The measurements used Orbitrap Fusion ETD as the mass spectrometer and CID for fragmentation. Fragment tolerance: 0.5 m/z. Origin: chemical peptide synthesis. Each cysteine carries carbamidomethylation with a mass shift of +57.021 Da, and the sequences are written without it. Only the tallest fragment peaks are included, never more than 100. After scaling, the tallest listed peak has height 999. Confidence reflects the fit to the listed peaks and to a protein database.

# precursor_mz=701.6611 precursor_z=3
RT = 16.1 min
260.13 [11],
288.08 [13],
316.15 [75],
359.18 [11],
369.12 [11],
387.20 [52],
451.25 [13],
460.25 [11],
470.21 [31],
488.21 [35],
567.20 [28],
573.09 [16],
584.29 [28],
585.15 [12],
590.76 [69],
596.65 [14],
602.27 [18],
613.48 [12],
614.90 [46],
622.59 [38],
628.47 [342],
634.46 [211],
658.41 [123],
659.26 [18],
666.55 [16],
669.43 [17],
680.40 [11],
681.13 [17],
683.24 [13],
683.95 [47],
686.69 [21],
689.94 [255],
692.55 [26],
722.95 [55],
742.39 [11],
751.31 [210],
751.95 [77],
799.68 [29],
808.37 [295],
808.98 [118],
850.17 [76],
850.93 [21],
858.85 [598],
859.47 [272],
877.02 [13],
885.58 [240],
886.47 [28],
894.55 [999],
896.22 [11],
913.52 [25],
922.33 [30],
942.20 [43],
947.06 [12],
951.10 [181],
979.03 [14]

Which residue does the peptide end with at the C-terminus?
Lysine, i.e. K.

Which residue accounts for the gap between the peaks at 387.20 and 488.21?
Subtraction gives 101.01, which matches the residue mass of threonine (T) (101.05).

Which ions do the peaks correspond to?
614.90 y10++, 658.41 y11++, 722.95 y12++, 751.31 y13++, 808.37 y14++, 858.85 y15++, 894.55 y16++, 951.10 y17++, 634.46 y17+++, 316.15 b3, 387.20 b4, 488.21 b5, 922.33 b17++, 885.58 y16-H2O++, 628.47 y17-H2O+++, 470.21 b5-H2O, 584.29 b6-H2O, 913.52 b17-H2O++, 585.15 b6-H2O 13C

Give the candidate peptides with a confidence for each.
SDIATNGESPTECKSHELK
Est. probability: 0.99
Other candidates: none close

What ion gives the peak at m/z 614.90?
That's y10++ at m/z 614.90, in other words the last 10 residues (PTECKSHELK), charge 2+.

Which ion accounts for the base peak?
Peak at m/z 894.55, assigned y16++: the last 16 residues (ATNGESPTECKSHELK), charge 2+.

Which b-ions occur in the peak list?
b3, b4, b5 and b17.